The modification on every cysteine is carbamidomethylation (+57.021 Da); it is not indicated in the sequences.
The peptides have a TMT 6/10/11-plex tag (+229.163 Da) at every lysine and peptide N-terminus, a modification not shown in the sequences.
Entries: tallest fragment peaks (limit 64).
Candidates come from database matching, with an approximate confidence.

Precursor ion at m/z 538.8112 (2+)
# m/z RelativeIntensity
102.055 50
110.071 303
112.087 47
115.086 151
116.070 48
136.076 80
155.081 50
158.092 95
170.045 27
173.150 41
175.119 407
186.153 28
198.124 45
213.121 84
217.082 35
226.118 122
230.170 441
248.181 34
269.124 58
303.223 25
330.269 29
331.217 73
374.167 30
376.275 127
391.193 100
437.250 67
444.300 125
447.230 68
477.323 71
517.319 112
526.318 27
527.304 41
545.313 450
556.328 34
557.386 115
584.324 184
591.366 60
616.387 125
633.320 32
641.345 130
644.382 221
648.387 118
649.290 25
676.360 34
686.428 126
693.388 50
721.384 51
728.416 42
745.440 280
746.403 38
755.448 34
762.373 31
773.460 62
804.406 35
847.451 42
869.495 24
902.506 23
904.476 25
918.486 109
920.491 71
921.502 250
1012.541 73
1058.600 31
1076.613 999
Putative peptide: TILESER
Probability correct: 0.75
Other possibilities: TLLESER (0.20)
Fragment assignments for the leading candidate:
  102.06 Imm-E
  112.09 Imm-R-NH3
  158.09 y1-NH3
  175.12 y1
  230.17 whole tag
  303.22 a1
  331.22 b1
  374.17 y3-NH3
  391.19 y3
  444.30 b2
  557.39 b3
  633.32 y5
  686.43 b4
  746.40 y6
  755.45 b5-H2O
  773.46 b5
  902.51 b6
  1076.61 prec

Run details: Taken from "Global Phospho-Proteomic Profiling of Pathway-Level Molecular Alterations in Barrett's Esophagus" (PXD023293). Taxonomy: Homo sapiens. The sample: material: esophageal biopsy; multiplexed: Barrett's esophagus, paired adjacent normal and non-Barrett's control biopsies. Digested with trypsin. Data acquired on Q Exactive HF-X. The software merged each recognised isotope cluster into one peak at charge 1.